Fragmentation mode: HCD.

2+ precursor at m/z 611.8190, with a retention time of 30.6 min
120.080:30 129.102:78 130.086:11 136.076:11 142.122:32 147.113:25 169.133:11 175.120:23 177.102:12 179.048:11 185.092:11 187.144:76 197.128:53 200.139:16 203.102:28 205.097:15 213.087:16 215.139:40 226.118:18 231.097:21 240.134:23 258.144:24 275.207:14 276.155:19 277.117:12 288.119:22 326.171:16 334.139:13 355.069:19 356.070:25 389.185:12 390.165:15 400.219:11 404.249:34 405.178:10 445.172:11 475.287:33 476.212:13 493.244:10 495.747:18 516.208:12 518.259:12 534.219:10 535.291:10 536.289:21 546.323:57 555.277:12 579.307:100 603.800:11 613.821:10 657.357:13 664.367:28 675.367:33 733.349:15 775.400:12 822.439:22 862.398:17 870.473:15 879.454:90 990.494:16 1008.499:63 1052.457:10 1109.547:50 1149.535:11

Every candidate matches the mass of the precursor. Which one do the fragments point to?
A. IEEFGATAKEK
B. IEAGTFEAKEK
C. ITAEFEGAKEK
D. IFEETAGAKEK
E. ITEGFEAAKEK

Candidate E. Match counts for b and y ions: 6 for A, 6 for B, 8 for C, 6 for D and 12 for E.

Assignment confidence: 0.99
Matched peaks:
120.080  Imm-F
129.102  y1-18
130.086  y1-17
147.113  y1
177.102  GF-28 internal
187.144  a2
197.128  b2-18
200.139  AK internal
203.102  TE-28 internal
205.097  GF internal
213.087  TE-18 internal
215.139  b2
231.097  TE internal
258.144  y2-18
276.155  y2
277.117  FE internal
288.119  TEG internal
326.171  b3-18
334.139  EGF internal
400.219  EAAK internal
404.249  y3
405.178  GFEA internal
475.287  y4
495.747  y9-18(2+)
546.323  y5
555.277  y10(2+)
657.357  y6-18
675.367  y6
822.439  y7
879.454  y8
990.494  y9-18
1008.499  y9
1109.547  y10